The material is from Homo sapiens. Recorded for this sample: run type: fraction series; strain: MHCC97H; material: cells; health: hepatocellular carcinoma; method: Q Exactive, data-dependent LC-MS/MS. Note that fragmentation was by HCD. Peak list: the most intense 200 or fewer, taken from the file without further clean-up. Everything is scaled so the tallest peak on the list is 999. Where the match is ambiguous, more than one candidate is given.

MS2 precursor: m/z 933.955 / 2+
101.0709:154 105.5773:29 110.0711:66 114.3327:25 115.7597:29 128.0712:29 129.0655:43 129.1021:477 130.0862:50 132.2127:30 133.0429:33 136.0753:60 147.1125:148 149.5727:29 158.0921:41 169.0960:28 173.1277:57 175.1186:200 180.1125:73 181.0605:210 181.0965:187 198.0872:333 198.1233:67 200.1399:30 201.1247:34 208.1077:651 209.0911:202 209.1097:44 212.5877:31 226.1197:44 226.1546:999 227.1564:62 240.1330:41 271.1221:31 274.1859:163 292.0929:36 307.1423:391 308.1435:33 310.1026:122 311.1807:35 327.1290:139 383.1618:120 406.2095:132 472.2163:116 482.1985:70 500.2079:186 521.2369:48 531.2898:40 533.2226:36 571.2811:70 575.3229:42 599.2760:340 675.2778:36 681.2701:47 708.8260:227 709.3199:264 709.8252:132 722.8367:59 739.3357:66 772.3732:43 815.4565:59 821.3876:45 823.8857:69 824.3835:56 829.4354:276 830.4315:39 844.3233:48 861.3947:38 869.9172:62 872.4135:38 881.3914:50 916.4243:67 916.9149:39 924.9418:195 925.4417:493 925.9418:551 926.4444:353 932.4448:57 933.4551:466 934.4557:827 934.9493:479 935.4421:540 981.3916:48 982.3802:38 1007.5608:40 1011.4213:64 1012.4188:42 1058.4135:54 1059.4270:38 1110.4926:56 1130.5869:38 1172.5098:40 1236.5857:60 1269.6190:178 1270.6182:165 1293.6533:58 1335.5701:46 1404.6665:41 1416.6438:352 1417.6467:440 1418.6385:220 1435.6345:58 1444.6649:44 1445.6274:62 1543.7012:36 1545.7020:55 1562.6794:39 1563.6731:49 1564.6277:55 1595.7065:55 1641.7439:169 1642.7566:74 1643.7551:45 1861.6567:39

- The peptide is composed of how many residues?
  The peptide is 15 residues long.

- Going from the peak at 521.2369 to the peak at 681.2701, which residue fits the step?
  Peak-to-peak difference 160.0332; matches cysteine (C) with carbamidomethylation, residue mass 160.0306.

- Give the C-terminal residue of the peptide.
  Lysine, written K.

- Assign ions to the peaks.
  y(1) +K at 147.11 | y(2) +C(+57.02) at 307.14 | y(3) +V at 406.21 | y(4) +D at 521.24 | y(5) +C(+57.02) at 681.27 | y(6) +Y at 844.32 | y(7) +H at 981.39 | y(11) at 1416.64 | y(11)^2 at 708.83 | y(13)^2 +PK at 821.39 | y(14)^2 +P at 869.92 | b(2) +QP at 226.12 | y(1)-18 at 129.10 | y(1)-17 at 130.09 | y(7)-18^2 at 482.20 | y(14)-17^2 at 861.39 | b(2)-18 at 208.11 | b(2)-17 at 209.09 | b(5)-17 at 531.29 | b(12)-17 at 1444.66 | b(12)-17^2 at 722.84 | b(13)-17 at 1543.70 | b(13)-17^2 at 772.37 | a(1) at 101.07 | a(2) at 198.12 | parent-18^2 at 924.94 | parent-17^2 at 925.44 | imm H at 110.07 | imm C(cam) at 133.04 | imm Y at 136.08 | b(2)-18 13C at 209.11 | y(2) 13C at 308.14 | parent-17^2 13C at 925.94 | parent-17^2 13C2 at 926.44 | y(11) 13C at 1417.65 | y(11) 13C2 at 1418.64

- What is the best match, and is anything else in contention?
  QPPKPPQIHYC(+57.02)DVC(+57.02)K - near certain, 99%

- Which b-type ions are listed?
  b2.

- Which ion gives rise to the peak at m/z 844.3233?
  Ion: y(6). m/z: 844.3233. Corresponds to the last 6 residues (YCDVCK), charge 1+.

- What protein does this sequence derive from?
  Zinc finger RNA-binding protein (ZFR, Q96KR1), residues 323 to 337.

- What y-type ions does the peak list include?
  y1, y2, y3, y4, y5, y6, y7, y11, y13 and y14.